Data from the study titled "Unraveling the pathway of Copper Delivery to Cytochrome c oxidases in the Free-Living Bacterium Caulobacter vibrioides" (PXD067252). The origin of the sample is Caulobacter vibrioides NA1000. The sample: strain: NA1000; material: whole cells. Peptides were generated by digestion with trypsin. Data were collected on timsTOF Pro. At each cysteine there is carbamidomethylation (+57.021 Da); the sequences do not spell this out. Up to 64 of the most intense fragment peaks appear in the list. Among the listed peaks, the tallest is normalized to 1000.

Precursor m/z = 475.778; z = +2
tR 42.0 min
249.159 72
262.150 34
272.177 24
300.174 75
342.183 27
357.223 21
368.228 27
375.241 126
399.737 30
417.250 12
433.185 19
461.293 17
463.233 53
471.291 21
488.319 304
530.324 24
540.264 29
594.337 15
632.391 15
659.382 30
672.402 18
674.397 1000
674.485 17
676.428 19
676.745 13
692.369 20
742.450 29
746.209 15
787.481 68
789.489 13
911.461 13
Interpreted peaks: 249.16 -> a2, 262.15 -> y2, 357.22 -> y3-H2O, 463.23 -> b3, 471.29 -> y4-NH3, 488.32 -> y4, 674.40 -> y5, 787.48 -> y6
Suggested sequence: YLWLLSR [0.99]
PTMs: none
Elemental formula: C47H71N11O10
Monoisotopic mass: 949.5385 Da
Backbone bonds with an ion: 4 of 6
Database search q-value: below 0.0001
Species: Caulobacter vibrioides
Neutral mass: 949.541 Da